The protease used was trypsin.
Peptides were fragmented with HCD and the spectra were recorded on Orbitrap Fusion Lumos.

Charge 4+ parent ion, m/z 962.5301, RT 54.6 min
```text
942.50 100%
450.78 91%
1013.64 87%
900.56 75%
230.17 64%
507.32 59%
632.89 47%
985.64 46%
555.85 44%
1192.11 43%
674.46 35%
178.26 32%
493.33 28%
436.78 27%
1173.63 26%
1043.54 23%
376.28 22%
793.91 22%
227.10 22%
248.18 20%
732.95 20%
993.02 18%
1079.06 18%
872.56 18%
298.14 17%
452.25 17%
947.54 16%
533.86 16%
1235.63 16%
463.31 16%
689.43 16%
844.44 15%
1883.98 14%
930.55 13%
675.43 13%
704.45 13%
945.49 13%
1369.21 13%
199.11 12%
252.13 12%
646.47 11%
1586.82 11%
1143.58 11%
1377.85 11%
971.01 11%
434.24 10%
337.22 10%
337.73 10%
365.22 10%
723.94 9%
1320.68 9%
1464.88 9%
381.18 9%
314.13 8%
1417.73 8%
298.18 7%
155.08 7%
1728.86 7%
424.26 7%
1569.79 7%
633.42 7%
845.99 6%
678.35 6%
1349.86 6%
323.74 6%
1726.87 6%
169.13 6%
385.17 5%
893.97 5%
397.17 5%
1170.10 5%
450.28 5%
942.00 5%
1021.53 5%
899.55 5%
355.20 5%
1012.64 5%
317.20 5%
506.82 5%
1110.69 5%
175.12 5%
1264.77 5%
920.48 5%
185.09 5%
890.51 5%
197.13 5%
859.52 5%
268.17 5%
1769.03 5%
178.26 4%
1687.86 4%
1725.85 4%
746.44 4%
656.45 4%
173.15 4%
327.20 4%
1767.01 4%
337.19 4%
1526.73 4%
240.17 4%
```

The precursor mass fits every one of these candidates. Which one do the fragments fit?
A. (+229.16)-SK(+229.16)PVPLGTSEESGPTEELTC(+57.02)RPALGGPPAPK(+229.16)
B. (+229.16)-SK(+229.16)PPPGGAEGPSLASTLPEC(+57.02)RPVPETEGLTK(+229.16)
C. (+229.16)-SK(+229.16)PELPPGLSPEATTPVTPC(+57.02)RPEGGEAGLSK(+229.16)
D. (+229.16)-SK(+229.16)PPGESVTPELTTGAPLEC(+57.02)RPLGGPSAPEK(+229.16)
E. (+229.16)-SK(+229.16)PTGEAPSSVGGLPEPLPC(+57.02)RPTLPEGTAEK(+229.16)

It is C, (+229.16)-SK(+229.16)PELPPGLSPEATTPVTPC(+57.02)RPEGGEAGLSK(+229.16).

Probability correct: 0.99
Peaks accounted for:
internal-PG	155.08
internal-PV-CO	169.13
internal-SP	185.09
internal-PV	197.13
internal-TP	199.11
internal-PE	227.10
intact tag	230.17
internal-PPG	252.13
internal-PGL	268.17
internal-PEA	298.14
internal-LSP	298.18
internal-SPE	314.13
b1	317.20
b2(2+)	337.73
internal-PGLS	355.20
internal-LPPG	365.22
y1	376.28
internal-SPEA	385.17
b4(2+)	450.78
internal-PPGLS	452.25
y2	463.31
b5(2+)	507.32
b6(2+)	555.85
b8(2+)	632.89
y4	633.42
a2	646.47
b2-H2O	656.45
b2	674.46
b9(2+)	689.43
y5	704.45
b10-H2O(2+)	723.94
b10(2+)	732.95
y13(2+)	793.91
y14(2+)	844.44
b12(2+)	845.99
a4	872.56
y7	890.51
y15(2+)	893.97
b4	900.56
y16(2+)	942.50
y26(3+)	945.49
y8	947.54
a5	985.64
y17(2+)	993.02
b5	1013.64
y18(2+)	1043.54
y19(2+)	1079.06
b6	1110.69
y20(2+)	1143.58
y10	1173.63
y21(2+)	1192.11
y22(2+)	1235.63
b8	1264.77
y24(2+)	1320.68
a9	1349.86
y25(2+)	1369.21
b9	1377.85
y26(2+)	1417.73
b10	1464.88
y13-NH3	1569.79
y13	1586.82
y14	1687.86
y16	1883.98